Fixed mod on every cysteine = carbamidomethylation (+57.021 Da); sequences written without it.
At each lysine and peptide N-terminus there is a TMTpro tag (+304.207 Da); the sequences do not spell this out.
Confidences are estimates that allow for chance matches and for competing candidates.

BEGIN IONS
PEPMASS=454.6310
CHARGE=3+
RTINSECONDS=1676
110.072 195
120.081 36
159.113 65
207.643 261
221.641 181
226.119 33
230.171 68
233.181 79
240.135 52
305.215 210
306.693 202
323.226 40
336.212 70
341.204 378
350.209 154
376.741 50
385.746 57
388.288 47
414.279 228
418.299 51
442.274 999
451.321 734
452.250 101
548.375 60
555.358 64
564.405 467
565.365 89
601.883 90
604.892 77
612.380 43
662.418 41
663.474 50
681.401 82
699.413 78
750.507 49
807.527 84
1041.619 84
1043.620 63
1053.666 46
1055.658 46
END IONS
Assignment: HSGLVLK
Match confidence: probable
Other possibilities: n/a
Modified residues: only the fixed ones
Calculated mass: 1360.8688 Da
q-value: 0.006
Protein's organism: Homo sapiens
Precursor neutral mass: 1360.871 Da
Residues the ladder does not order: S2-L4
Explained peaks: 110.072 imm(H); 221.641 b1^2+; 305.215 tag ion; 341.204 b4-H2O^2+; 350.209 b4^2+; 414.279 a1; 442.274 b1; 451.321 y1; 564.405 y2; 663.474 y3; 681.401 b4-H2O; 699.413 b4

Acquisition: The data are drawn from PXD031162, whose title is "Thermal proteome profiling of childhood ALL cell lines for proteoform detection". The sample was obtained from Homo sapiens. Recorded for this sample: material: cells; health: childhood B cell precursor acute lymphoblastic leukemia; extract: soluble protein after heat treatment; fraction: 57. The peptides come from proteins digested with trypsin. Spectra were acquired by HCD fragmentation; the instrument was Q Exactive HF.